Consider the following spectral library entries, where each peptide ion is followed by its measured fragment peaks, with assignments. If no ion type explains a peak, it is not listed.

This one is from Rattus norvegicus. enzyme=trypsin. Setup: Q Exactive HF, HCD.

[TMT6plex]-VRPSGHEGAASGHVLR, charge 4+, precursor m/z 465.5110
```text
#1 (110.072 100) (immonium H)
#2 (175.119 46) (y1)
#3 (329.239 27) (b1)
#4 (230.170 24) (whole tag)
#5 (387.272 21) (y3)
#6 (668.377 21) (y6)
#7 (525.295 16) (b8++)
#8 (350.530 14) (b8+++)
#9 (262.670 12) (y4++)
#10 (560.811 12) (b9++)
#11 (432.757 11) (b6++ 13C)
#12 (288.203 11) (y2)
#13 (432.260 10) (b6++)
#14 (581.355 9) (y5)
#15 (596.318 8) (b10++)
#16 (158.093 8) (y1-NH3)
#17 (112.087 7) (immonium R-NH3)
#18 (301.246 7) (a1)
#19 (157.109 6) (y1-H2O)
```
Probability correct: 99%

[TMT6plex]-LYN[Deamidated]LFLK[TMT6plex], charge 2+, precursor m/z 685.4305
```text
#1 (120.081 100) (immonium F)
#2 (230.171 89) (whole tag)
#3 (376.276 82) (y1)
#4 (621.345 78) (b3)
#5 (749.516 58) (y4)
#6 (343.255 38) (b1)
#7 (136.076 33) (immonium Y)
#8 (489.361 17) (y2)
#9 (315.259 17) (a1)
#10 (506.318 16) (b2)
#11 (864.546 15) (y5)
#12 (1027.606 14) (y6)
#13 (636.431 13) (y3)
```
Probability correct: 99%

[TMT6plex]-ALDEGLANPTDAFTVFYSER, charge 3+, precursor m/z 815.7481
```text
#1 (715.386 100) (b5)
#2 (1013.549 78) (b8)
#3 (828.473 70) (b6)
#4 (899.505 69) (b7)
#5 (901.445 50) (y7)
#6 (120.081 45) (immonium F)
#7 (701.326 41) (y5)
#8 (1048.511 38) (y8)
#9 (314.135 34) (int PTD)
#10 (1234.578 32) (y10)
#11 (1119.549 31) (y9)
#12 (1432.673 30) (y12)
#13 (175.119 30) (y1)
#14 (230.171 28) (whole tag)
#15 (529.322 27) (b3)
#16 (296.123 21) (int PTD-H2O)
#17 (800.396 21) (y6)
#18 (385.172 20) (int PTDA)
#19 (295.140 16) (int NPT-H2O)
#20 (313.151 16) (int NPT)
#21 (658.359 15) (b4)
#22 (171.113 14) (int GL)
#23 (1335.624 13) (y11)
#24 (391.193 13) (y3)
#25 (199.108 12) (int PT)
#26 (212.103 9) (int NP)
#27 (186.087 9) (int AN)
#28 (136.076 9) (immonium Y)
```
Probability correct: 99%

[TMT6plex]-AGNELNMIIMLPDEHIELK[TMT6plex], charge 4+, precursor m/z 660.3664
```text
#1 (376.276 100) (y1)
#2 (605.339 47) (y8++)
#3 (828.437 44) (b6)
#4 (489.361 35) (y2)
#5 (601.307 33) (b4)
#6 (230.171 30) (whole tag)
#7 (618.406 28) (y3)
#8 (959.483 28) (b7)
#9 (104.053 24) (immonium M)
#10 (783.941 17) (y11++)
#11 (731.497 15) (y4)
#12 (1209.670 13) (y8)
#13 (714.399 12) (b5)
#14 (727.399 12) (y10++)
#15 (868.551 8) (y5)
#16 (110.072 7) (immonium H)
```
Probability correct: 99%

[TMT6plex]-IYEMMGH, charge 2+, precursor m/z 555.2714
```text
#1 (110.072 100) (immonium H)
#2 (156.077 84) (y1)
#3 (230.170 59) (whole tag)
#4 (213.099 38) (y2)
#5 (635.361 37) (b3)
#6 (766.401 32) (b4)
#7 (954.459 19) (b6)
#8 (343.254 17) (b1)
#9 (897.440 15) (b5)
#10 (104.053 13) (immonium M)
#11 (136.076 10) (immonium Y)
#12 (315.261 9) (a1)
#13 (506.321 9) (b2)
#14 (195.088 9) (y2-H2O)
#15 (102.056 8) (immonium E)
#16 (738.409 6) (a4)
#17 (607.371 5) (a3)
#18 (344.139 5) (y3)
```
Probability correct: 98%

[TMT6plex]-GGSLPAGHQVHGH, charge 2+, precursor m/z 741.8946
```text
#1 (517.785 100) (b9++)
#2 (350.157 98) (y3)
#3 (213.098 86) (y2)
#4 (544.329 68) (b4)
#5 (1034.562 66) (b9)
#6 (156.077 53) (y1)
#7 (110.072 53) (immonium H)
#8 (567.321 45) (b10++)
#9 (1133.634 41) (b10)
#10 (664.358 35) (b12++)
#11 (906.493 31) (b8)
#12 (769.442 31) (b7)
#13 (195.088 30) (y2-H2O)
#14 (449.227 23) (y4)
#15 (733.378 22) (precursor-NH3++)
#16 (453.755 22) (b8++)
#17 (431.247 22) (b3)
#18 (636.349 18) (b11++ 13C)
#19 (230.171 17) (whole tag)
#20 (939.458 17) (y9)
#21 (635.847 14) (b11++)
#22 (732.895 13) (precursor-H2O++)
#23 (712.414 13) (b6)
#24 (878.501 11) (a8)
```
Probability correct: 99%